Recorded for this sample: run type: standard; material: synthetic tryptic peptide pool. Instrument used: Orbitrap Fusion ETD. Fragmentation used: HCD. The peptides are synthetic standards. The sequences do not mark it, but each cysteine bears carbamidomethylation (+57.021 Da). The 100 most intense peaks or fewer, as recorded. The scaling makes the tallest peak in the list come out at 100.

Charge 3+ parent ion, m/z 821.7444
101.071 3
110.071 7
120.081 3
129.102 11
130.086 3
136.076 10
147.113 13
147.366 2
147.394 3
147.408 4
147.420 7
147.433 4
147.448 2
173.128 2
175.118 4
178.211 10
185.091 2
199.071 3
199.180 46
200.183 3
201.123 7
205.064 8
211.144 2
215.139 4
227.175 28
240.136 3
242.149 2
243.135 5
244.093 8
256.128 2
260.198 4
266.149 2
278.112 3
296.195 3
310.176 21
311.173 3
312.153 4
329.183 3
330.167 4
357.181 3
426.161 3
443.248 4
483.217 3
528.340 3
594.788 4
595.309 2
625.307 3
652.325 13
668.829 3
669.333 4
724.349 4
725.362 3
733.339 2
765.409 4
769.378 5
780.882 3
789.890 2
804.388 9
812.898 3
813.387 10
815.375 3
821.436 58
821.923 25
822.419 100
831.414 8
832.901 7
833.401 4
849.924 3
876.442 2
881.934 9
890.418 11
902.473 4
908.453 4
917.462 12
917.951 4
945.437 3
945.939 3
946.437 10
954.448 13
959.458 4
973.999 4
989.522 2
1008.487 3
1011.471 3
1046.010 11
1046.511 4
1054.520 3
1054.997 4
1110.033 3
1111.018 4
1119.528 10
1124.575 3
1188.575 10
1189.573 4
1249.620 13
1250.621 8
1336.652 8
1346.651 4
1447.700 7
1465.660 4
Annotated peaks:
147.113  y1
310.176  y2
595.309  y5
652.325  y6
765.409  y7
902.473  y8
989.522  y9
1249.620  y11
625.307  y11^2
1336.652  y12
668.829  y12^2
1465.660  y13
733.339  y13^2
804.388  y15^2
832.901  y16^2
890.418  y17^2
954.448  y18^2
1054.520  y20^2
227.175  b2
443.248  b4
849.924  b16^2
129.102  y1-H2O
130.086  y1-NH3
1447.700  y13-H2O
724.349  y13-H2O^2
945.437  y18-H2O^2
1046.010  y20-NH3^2
1110.033  y21-H2O^2
1011.471  b20-NH3^2
199.180  a2
173.128  internal SL-CO
185.091  internal SP
201.123  internal SL
215.139  internal LE-CO
242.149  internal LQ
243.135  internal LE
244.093  internal QD
311.173  internal SLQ-H2O
312.153  internal LES-H2O
329.183  internal SLQ
330.167  internal LES
357.181  internal LQD
101.071  immonium Q
110.071  immonium H
136.076  immonium Y
200.183  a2 13C
669.333  y12^2 13C
833.401  y16^2 13C
945.939  y18-H2O^2 13C
1046.511  y20-NH3^2 13C
1250.621  y11 13C
Plausible peptides:
1) ILESLQDGAAESPYSHLGGIDYK (90%)
Mods: none
Calculated mass: 2462.1965 Da
Error: +6.0 ppm
Explained intensity: 48%
Precursor neutral mass: 2462.211 Da
Peptide ends: one end was not made by the enzyme
Order taken from the database: P13-Y14, G19-D21